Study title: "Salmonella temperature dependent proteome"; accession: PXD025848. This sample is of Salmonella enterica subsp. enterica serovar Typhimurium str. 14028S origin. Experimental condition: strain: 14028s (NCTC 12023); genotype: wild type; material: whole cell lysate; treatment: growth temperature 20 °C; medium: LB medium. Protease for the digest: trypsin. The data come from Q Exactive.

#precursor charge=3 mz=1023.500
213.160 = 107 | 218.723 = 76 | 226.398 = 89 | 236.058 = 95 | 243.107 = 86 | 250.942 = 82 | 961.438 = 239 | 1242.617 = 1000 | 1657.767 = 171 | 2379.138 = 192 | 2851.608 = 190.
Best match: VINQNQQLMDDLGANATPAIYYMNKDK
Confidence in the match: about even
Observed mass: 3067.478 Da
Explained peaks: 213.16 (b2) | 243.11 (int(NQ)) | 961.44 (y7) | 1242.62 (y10)